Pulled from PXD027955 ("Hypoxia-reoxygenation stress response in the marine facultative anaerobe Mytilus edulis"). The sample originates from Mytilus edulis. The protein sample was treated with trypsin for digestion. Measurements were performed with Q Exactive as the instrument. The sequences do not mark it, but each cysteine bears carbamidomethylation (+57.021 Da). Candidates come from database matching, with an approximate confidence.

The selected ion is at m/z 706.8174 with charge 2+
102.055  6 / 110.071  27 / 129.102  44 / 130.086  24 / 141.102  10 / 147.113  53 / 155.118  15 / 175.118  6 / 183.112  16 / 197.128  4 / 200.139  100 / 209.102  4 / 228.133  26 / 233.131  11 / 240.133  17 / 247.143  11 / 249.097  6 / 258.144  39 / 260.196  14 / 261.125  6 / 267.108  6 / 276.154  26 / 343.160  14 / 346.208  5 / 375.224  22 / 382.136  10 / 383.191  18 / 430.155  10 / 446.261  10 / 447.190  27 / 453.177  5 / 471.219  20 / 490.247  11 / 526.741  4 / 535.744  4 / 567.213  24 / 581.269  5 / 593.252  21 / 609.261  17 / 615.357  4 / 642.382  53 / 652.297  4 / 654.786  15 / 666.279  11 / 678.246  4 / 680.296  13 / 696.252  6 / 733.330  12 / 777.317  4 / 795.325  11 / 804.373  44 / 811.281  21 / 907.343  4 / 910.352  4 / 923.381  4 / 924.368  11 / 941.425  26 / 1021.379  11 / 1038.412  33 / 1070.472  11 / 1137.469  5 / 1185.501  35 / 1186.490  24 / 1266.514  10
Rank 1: NIDEHANEDVEK
Posterior probability: 99%
Modifications: none
Precursor mass error: -0.9 ppm
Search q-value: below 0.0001
Neutral mass: 1411.620 Da
Explained peaks: {"147.113": "y1", "276.154": "y2", "375.224": "y3", "490.247": "y4", "733.330": "y6", "804.373": "y7", "941.425": "y8", "471.219": "y8²⁺", "1070.472": "y9", "535.744": "y9²⁺", "1185.501": "y10", "593.252": "y10²⁺", "228.133": "b2", "343.160": "b3", "609.261": "b5", "680.296": "b6", "923.381": "b8", "1038.412": "b9", "1137.469": "b10", "1266.514": "b11", "129.102": "y1-H2O", "130.086": "y1-NH3", "258.144": "y2-H2O", "526.741": "y9-H2O²⁺", "777.317": "b7-NH3", "1021.379": "b9-NH3", "200.139": "a2", "581.269": "a5", "209.102": "int HA", "249.097": "int EH-H2O", "267.108": "int EH", "382.136": "int DEH", "430.155": "int ANED", "102.055": "immonium E", "110.071": "immonium H"}